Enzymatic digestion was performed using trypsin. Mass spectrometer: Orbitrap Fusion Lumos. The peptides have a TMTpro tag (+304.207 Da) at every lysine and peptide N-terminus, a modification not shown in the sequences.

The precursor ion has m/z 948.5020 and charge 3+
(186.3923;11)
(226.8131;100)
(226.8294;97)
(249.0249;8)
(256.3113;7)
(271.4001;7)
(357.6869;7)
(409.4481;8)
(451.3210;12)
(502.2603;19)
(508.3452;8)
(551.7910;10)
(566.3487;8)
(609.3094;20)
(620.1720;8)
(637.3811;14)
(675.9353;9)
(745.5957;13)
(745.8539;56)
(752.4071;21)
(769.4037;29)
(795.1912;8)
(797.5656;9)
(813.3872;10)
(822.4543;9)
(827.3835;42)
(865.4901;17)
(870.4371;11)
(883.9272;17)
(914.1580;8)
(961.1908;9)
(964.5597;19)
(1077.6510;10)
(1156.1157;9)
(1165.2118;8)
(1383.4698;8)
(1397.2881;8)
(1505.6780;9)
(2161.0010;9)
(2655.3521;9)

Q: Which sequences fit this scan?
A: AEYTPHVDTGDYIIVLN(deam)ADK (99%)

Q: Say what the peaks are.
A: 745.8539 is b11 2+; 827.3835 is b12 2+; 769.4037 is b4; 752.4071 is y4; 609.3094 is b8 2+; 964.5597 is y6; 502.2603 is b6 2+; 883.9272 is b13 2+; 865.4901 is y5; 637.3811 is y3; 451.3210 is y1; 1077.6510 is y7; 551.7910 is b7 2+; 566.3487 is y2

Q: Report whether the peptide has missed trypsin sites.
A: Zero.

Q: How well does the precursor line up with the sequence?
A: The error is -1.6 ppm, given a calculated m/z of 948.5035.

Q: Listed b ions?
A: b4, b6, b7, b8, b11, b12 and b13.

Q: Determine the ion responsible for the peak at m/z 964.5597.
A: What appears at m/z 964.5597 is y6, namely the last 6 residues (VLNADK), charge 1+.